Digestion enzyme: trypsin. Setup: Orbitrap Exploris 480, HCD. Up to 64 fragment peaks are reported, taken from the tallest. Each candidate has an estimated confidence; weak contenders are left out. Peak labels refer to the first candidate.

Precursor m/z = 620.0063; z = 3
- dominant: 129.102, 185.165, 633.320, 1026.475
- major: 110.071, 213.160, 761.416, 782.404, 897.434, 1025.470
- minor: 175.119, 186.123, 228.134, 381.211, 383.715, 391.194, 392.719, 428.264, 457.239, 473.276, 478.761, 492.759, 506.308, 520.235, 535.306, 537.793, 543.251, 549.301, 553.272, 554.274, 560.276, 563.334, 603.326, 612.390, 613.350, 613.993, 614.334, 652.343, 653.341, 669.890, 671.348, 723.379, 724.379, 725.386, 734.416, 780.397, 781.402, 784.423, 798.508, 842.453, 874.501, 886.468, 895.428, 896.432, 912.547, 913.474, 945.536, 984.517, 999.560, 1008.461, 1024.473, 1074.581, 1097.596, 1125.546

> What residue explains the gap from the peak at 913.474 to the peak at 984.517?
A gap of 71.043 fits alanine (A), residue mass 71.037.

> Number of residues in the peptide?
It has 15 residues.

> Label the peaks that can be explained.
175.119: y1 +R
391.194: y3 +SE
520.235: y4 +E
633.320: y5 +L
761.416: y6 +K
381.211: y6²⁺
874.501: y7 +L
945.536: y8 +A
473.276: y8²⁺
1074.581: y9 +E
537.793: y9²⁺
543.251: b4
671.348: b5 +K
392.719: b6²⁺ +I
913.474: b7 +E
457.239: b7²⁺
984.517: b8 +A
492.759: b8²⁺
1097.596: b9 +L
549.301: b9²⁺
613.350: b10²⁺ +K
669.890: b11²⁺ +L
734.416: b12²⁺ +E
842.453: b14²⁺ +SE
653.341: b5-H2O
383.715: b6-H2O²⁺
614.334: prec-NH3³⁺

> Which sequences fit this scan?
REQEKIEALKLESER
Certainty: 99%
Further peaks fit a co-eluting peptide: LVEDGAVYQSR (2+, m/z 618.82): b2 213.160, y4 553.272, y5 652.343, y6 723.379, y7 780.397, y8 895.428, y9 1024.473